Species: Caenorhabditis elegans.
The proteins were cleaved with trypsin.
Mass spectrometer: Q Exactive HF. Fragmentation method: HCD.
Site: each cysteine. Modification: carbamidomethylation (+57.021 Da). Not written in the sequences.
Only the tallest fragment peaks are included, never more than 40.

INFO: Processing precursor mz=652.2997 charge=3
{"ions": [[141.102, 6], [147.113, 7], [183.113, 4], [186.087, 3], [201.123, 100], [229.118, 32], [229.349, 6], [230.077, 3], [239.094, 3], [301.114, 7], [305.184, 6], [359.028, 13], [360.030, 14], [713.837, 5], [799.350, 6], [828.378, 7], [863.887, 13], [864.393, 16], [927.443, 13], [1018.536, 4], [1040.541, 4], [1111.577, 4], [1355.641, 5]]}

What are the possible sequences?
#1 DLANDAEDAIKDTYDSAK	confident

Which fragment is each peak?
y1 147.113; int. AN 186.087; a2 201.123; b2 229.118; int. ND 230.077; int. AND 301.114; y3 305.184; y13(2+) 713.837; y7 799.350; y15(2+) 828.378; y16(2+) 863.887; y16(2+) iso1 864.393; y8 927.443; y9 1040.541; y10 1111.577; y12 1355.641

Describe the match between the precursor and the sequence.
The theoretical value, m/z 652.3007, yields a relative error of -1.6 ppm.

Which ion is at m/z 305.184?
At m/z 305.184 the ion is y3, which denotes the last 3 residues (SAK), charge 1+.

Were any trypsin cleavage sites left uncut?
1 missed: after K11.